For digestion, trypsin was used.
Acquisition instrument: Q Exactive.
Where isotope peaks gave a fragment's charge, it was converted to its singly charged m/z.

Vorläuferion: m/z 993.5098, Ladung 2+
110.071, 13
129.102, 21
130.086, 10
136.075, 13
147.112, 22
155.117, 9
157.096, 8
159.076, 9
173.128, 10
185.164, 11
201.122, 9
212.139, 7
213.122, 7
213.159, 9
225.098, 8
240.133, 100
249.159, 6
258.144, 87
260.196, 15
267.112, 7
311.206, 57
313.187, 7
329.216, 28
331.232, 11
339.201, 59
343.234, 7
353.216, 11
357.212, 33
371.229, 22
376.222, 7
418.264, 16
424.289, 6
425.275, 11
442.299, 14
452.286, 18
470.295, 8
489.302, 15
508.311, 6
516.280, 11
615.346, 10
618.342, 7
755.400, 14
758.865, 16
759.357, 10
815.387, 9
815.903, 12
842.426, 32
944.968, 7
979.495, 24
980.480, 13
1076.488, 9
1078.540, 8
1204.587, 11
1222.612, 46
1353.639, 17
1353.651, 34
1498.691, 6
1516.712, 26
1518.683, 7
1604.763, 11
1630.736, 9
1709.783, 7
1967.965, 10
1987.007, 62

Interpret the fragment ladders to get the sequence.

The precursor sits at m/z 993.5098 with charge 2+, so the neutral mass is 1985.005 Da.

y-ion ladder, read starting at the C-terminus, from H2O plus a proton (19.018):
y1 147.112: +128.094 = K
y2 260.196: +113.084 = L/I
y3 331.232: +71.036 = A
y4 418.264: +87.032 = S
y5 489.302: +71.038 = A
y6 618.342: +129.040 = E
y7 755.400: +137.058 = H
y8 842.426: +87.026 = S
y9 979.495: +137.069 = H
y ion 1222.612: +243.117 = tentatively D + K, or G + W, or R + S, order unknown
y ion 1353.651: +131.039 = M
y ion 1516.712: +163.061 = Y
Remainder from the last y ion to MH+: 469.30 = an unassigned stretch

Series: b; read from: N-terminus; start: a proton (1.007):
b ion 157.096: +156.089 = tentatively R, or G + V, order unknown
b ion 258.144: +101.048 = T
b ion 357.212: +99.068 = V
b ion 470.295: +113.083 = L/I

These steps get as far as {156.089}TVLYM{243.117}HSHEASALK, leaving the gaps open. Each L may be isoleucine.

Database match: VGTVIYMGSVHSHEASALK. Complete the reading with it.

156.089: VG, 156.090 by calculation
243.117: GSV, 243.122 by calculation
The peptide's calculated mass is 1985.004 Da.

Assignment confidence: 99%
Ion assignments:
  110.071 imm(H)
  129.102 a2
  130.086 y1-NH3
  136.075 imm(Y)
  147.112 y1
  157.096 b2
  159.076 int(GT)
  173.128 int(TV-CO)
  185.164 int(VI-CO)
  201.122 int(TV)
  213.159 int(VI)
  225.098 int(HS)
  240.133 b3-H2O
  258.144 b3
  260.196 y2
  329.216 a4
  331.232 y3
  339.201 b4-H2O
  357.212 b4
  371.229 int(GTVI)
  376.222 int(VIY)
  418.264 y4
  442.299 a5
  452.286 b5-H2O
  470.295 b5
  489.302 y5
  615.346 b6-H2O
  618.342 y6
  755.400 y7
  758.865 y14(2+)
  842.426 y8
  979.495 y9
  1222.612 y12
  1353.651 y13
  1498.691 y14-H2O
  1516.712 y14